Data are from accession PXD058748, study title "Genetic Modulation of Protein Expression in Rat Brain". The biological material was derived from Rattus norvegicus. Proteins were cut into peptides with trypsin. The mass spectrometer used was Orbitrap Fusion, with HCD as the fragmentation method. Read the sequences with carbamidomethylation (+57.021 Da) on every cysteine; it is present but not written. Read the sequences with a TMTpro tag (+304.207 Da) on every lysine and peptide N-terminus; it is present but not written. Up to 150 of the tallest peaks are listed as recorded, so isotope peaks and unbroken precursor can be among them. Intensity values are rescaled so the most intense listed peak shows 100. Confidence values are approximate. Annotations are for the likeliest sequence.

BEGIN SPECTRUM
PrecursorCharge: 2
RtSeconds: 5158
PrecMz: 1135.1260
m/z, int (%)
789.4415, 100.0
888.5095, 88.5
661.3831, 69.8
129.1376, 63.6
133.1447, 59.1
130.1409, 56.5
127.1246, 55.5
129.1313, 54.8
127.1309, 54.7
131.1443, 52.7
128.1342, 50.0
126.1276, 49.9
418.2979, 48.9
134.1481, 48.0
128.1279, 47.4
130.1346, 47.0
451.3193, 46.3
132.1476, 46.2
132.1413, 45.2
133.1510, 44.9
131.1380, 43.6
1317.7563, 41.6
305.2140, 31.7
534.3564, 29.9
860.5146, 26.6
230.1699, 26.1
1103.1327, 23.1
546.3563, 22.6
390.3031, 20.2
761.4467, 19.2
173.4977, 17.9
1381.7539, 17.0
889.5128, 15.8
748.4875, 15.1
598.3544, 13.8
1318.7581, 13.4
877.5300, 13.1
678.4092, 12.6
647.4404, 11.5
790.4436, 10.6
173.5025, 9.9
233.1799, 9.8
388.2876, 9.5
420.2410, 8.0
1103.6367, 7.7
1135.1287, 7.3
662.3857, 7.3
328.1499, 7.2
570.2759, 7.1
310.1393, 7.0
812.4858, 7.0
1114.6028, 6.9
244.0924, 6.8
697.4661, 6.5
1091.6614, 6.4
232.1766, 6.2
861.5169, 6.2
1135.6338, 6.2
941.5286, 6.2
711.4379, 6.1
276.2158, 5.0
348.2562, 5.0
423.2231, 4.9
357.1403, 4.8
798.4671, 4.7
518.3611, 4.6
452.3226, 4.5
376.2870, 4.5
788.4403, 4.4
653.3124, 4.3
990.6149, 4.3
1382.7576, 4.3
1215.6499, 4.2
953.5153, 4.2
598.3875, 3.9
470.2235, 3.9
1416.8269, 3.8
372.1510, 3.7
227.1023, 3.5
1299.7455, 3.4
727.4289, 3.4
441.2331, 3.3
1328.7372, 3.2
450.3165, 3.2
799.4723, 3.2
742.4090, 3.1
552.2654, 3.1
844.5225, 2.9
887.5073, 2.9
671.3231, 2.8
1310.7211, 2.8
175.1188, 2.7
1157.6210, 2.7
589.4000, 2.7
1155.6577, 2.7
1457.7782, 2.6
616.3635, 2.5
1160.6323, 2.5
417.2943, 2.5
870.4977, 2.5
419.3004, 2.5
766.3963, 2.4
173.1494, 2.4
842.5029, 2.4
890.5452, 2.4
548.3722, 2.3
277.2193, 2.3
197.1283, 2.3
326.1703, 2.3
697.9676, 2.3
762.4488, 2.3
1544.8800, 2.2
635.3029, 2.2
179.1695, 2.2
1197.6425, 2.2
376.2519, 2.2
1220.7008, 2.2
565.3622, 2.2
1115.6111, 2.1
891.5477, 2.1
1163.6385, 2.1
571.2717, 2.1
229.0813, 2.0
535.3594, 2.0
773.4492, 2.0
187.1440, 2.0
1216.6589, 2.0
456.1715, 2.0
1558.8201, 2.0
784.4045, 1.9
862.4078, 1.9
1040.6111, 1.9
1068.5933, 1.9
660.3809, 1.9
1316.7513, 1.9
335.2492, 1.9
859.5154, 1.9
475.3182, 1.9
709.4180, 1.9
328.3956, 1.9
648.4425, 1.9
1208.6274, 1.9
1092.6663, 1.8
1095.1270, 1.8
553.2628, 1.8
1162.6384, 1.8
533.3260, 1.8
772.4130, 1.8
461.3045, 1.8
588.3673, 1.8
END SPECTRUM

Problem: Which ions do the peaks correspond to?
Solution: y1 +K at 451.3193, y2 +M(+15.99) at 598.3544, y3 +L at 711.4379, y4 +T at 812.4858, y5 +E at 941.5286, y7 +TI at 1155.6577, y9 +PE at 1381.7539, b1 +L at 418.2979, b2 +Q at 546.3563, b3 +D at 661.3831, b4 +Q at 789.4415, b5 +V at 888.5095, b7 +PE at 1114.6028, b8 +T at 1215.6499, b9 +I at 1328.7372, b10 +E at 1457.7782, b11 +T at 1558.8201, y2-CH4SO at 534.3564, y3-CH4SO at 647.4404, y4-CH4SO at 748.4875, y5-CH4SO at 877.5300, y6-CH4SO at 990.6149, y7-CH4SO at 1091.6614, y8-CH4SO at 1220.7008, y9-CH4SO at 1317.7563, y10-CH4SO at 1416.8269, y11-CH4SO at 1544.8800, b4-NH3 at 772.4130, b5-H2O at 870.4977, b8-H2O at 1197.6425, b9-H2O at 1310.7211, a1 at 390.3031, a2 at 518.3611, a4 at 761.4467, a5 at 860.5146, prec-CH4SO^2+ at 1103.1327, prec^2+ at 1135.1287, internal-VP at 197.1283, internal-PE at 227.1023, internal-QD at 244.0924, internal-PET-H2O at 310.1393, internal-VPE at 326.1703, internal-PET at 328.1499, internal-QDQ at 372.1510, internal-PETI at 441.2331, internal-PETIE at 570.2759, internal-PETIET at 671.3231, tag ion at 305.2140, tag reporter at 126.1276, tag reporter at 127.1246, tag reporter at 127.1309, tag reporter at 128.1279, tag reporter at 128.1342, tag reporter at 129.1313, tag reporter at 129.1376, tag reporter at 130.1346, tag reporter at 130.1409, tag reporter at 131.1380, tag reporter at 131.1443, tag reporter at 132.1413, tag reporter at 132.1476, tag reporter at 133.1447, tag reporter at 133.1510, tag reporter at 134.1481, b1 M+1 at 419.3004, y1 M+1 at 452.3226, y2-CH4SO M+1 at 535.3594, y3-CH4SO M+1 at 648.4425, b3 M+1 at 662.3857, a4 M+1 at 762.4488, b4 M+1 at 790.4436, a5 M+1 at 861.5169, b5 M+1 at 889.5128, y7-CH4SO M+1 at 1092.6663, prec-CH4SO^2+ M+1 at 1103.6367, b7 M+1 at 1115.6111, prec^2+ M+1 at 1135.6338, b8 M+1 at 1216.6589, y9-CH4SO M+1 at 1318.7581, y9 M+1 at 1382.7576

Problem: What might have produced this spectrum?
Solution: LQDQVPETIETLM(+15.99)K (90%)

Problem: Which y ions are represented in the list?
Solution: y1, y2, y3, y4, y5, y7 and y9.

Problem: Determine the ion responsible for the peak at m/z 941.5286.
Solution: The peak at m/z 941.5286 belongs to y5, i.e. the last 5 residues (ETLMK), charge 1+.

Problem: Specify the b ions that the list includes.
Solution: b1, b2, b3, b4, b5, b7, b8, b9, b10 and b11.

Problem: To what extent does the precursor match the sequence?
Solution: m/z calculated: 1135.1339. Resulting error: -7.0 ppm.